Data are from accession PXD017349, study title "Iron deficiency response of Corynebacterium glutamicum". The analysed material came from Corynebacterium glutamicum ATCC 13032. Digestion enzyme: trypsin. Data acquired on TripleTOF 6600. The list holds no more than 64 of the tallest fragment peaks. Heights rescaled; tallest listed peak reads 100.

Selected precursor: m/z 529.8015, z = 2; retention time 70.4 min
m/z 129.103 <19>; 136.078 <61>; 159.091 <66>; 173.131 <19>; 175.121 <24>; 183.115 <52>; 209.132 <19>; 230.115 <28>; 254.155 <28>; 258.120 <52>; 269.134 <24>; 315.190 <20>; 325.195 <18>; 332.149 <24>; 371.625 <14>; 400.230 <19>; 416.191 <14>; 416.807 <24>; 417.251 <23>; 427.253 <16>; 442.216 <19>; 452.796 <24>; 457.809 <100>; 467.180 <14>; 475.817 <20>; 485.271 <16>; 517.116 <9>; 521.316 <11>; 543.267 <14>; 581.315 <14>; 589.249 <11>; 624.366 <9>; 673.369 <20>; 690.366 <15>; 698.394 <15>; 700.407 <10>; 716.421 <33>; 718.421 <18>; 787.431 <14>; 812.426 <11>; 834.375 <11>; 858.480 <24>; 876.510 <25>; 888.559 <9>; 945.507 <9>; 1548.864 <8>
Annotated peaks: 175.121 y(1), 417.251 y(3), 716.421 y(5), 787.431 y(6), 858.480 y(7), 945.507 y(8), 698.394 y(5)-H2O, 183.115 b(2)-H2O, 173.131 a(2), 230.115 int(SAA), 159.091 immonium W
Sequence: LSAAWLIER [99%]
Mods: none | Chemical formula: C49H79N13O13 | Monoisotopic mass: 1057.5920 Da | Mass error: -3.4 ppm | Bond coverage: 6 of 8 | Protein: UDP-N-acetylenolpyruvoylglucosamine reductase 2 (murB2, Q8NTB0) | Residues: 292-300 | Protein's organism: Corynebacterium glutamicum | Measured neutral mass: 1057.588 Da | Order not fixed by the main ion series: W5-L6, I7-E8